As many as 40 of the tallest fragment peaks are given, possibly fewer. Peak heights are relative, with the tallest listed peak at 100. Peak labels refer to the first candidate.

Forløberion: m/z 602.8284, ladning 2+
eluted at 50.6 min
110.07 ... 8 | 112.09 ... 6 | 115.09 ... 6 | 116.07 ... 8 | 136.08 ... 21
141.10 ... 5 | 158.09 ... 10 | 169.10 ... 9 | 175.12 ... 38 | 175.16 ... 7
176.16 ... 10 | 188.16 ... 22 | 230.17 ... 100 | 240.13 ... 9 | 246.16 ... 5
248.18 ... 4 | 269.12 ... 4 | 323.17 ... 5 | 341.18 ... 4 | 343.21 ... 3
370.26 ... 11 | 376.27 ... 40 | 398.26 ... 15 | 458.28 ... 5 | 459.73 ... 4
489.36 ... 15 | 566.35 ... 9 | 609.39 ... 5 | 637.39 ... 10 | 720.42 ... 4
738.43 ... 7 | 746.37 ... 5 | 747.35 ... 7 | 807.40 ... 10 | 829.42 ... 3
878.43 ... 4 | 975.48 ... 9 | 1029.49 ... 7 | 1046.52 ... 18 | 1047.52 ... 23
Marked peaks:
- 112.09: immonium R-NH3
- 136.08: immonium Y
- 158.09: y1-NH3
- 175.12: y1
- 230.17: whole tag
- 240.13: internal APA
- 341.18: internal PAAT
- 370.26: a2
- 398.26: b2
- 566.35: b4
- 609.39: a5
- 637.39: b5
- 720.42: b6-H2O
- 738.43: b6
- 807.40: y7
- 878.43: y8
Hits:
* (tmt)-PAPAATYER (confidence 99%)
Modifications: a TMT 6/10/11-plex tag on the N-terminus
Theoretical neutral mass: 1203.6451 Da
Error: -2.3 ppm
Measured neutral mass: 1203.642 Da
Order not shown by the fragments: P3-A4, Y7-E8

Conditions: The origin of the sample is Homo sapiens. Recorded for this sample: strain: KKU-213; material: biliary tract cancer cells; extract: whole proteome. Protease used: trypsin. Source instrument: Q Exactive.